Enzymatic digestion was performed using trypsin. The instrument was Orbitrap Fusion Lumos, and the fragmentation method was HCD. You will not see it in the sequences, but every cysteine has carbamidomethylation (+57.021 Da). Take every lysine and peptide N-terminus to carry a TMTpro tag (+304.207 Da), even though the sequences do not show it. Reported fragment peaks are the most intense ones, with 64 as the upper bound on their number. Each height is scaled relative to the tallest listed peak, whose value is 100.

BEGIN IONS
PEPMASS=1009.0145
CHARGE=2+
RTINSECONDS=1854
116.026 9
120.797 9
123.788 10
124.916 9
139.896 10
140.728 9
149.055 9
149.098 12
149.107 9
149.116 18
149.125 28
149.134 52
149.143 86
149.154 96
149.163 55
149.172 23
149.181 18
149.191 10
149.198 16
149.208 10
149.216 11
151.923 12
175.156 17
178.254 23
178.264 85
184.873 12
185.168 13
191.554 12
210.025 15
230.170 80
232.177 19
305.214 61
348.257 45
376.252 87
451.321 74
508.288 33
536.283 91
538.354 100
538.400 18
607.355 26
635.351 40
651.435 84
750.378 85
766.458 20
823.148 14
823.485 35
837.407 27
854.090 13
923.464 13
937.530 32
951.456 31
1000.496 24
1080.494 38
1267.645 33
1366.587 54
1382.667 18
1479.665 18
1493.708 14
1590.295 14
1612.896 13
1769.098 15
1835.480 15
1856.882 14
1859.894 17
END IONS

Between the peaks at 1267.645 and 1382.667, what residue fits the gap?
Gap: 115.022 | Match: aspartate (D) | Residue mass: 115.027

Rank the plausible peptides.
ACVDSNENGDLSK
How sure: almost certain, 99%
Lower-ranked matches: none

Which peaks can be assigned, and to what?
y2 538.354
b2 536.283
b1 376.252
b4 750.378
y3 651.435
y1 451.321
cleaved tag 305.214
b10 1366.587
a1 348.257
b3 635.351
b7 1080.494
y5 823.485
a2 508.288
y9 1267.645
y6 937.530
b6 951.456
b5 837.407
a3 607.355
precursor-NH3^2 1000.496
y4 766.458
y10 1382.667
b11 1479.665
a6 923.464

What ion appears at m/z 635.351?
Identity of m/z 635.351: b3 - the first 3 residues (ACV), charge 1+.